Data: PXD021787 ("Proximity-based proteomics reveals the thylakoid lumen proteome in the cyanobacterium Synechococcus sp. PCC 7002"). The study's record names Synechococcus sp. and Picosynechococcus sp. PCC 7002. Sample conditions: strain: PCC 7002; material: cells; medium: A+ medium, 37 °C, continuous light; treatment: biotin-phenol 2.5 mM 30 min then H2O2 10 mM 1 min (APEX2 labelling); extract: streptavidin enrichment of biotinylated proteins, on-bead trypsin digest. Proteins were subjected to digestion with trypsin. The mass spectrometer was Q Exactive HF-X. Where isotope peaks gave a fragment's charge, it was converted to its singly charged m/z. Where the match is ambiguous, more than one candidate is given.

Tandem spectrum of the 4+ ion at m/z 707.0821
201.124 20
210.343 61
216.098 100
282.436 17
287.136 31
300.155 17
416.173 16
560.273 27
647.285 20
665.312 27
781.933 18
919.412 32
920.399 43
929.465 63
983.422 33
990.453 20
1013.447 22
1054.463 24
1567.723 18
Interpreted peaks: 216.098 b2, 287.136 b3, 416.173 b4, 665.312 y5, 983.422 y8, 990.453 y9-CH4SO, 1054.463 y9
Possible peptides:
* SQAETNEVKGHYLNVTAGTC(cam)EEM(ox)LK - 0.90
Elemental formula: C117H189N33O44S2
From protein: Ribulose bisphosphate carboxylase large chain (cbbL, Q44176)
Position in protein: 223-247
Order taken from the database: S1-Q2, T5-T16, G18-C20, E21-K25